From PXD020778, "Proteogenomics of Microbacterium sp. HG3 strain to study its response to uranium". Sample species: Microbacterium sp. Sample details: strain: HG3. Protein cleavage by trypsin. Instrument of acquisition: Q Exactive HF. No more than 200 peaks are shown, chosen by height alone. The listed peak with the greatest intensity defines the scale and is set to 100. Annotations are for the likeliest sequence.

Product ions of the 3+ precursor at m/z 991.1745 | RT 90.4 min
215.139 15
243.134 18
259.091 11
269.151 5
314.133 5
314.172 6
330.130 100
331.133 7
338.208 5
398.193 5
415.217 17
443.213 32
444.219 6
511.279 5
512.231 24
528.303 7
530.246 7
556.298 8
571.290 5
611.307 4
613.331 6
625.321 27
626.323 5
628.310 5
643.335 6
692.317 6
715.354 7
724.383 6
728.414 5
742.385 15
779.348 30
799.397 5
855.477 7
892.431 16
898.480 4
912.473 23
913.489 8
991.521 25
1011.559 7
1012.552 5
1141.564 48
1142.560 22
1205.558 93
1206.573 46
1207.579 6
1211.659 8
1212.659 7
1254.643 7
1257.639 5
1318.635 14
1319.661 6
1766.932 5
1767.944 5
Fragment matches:
215.139: internal-EI-CO
243.134: internal-EI
259.091: internal-EE
314.133: internal-PSE
330.130: b3+
331.133: b3+ 13C
415.217: a4+
443.213: b4+
444.219: b4+ 13C
528.303: a5+
556.298: b5+
625.321: b6-H2O+
626.323: b6-H2O+ 13C
643.335: b6+
692.317: y6+
715.354: y13-NH3++
779.348: y7+
855.477: b8+
892.431: y8+
1141.564: y11-CH4SO+
1142.560: y11-CH4SO+ 13C
1205.558: y11+
1211.659: b12+
1212.659: b12+ 13C
1254.643: y12-CH4SO+
1318.635: y12+
1766.932: b17+
1767.944: b17+ 13C
Putative peptide: AEEILSLVGLEGQGEKLPSELSGGM(ox)QQR
Assignment confidence: probable, 90%
Could also be: none
PTMs: oxidation on M25
Chemical formula: C125H211N35O46S
Theoretical neutral mass: 2970.4968 Da
Precursor error: +1.6 ppm
Share of listed intensity explained: 69%
Bond coverage: 11 of 27
Order not shown by the fragments: A1-E3, L7-V8, G9-G12, Q13-K16, P18-E20, G23-R28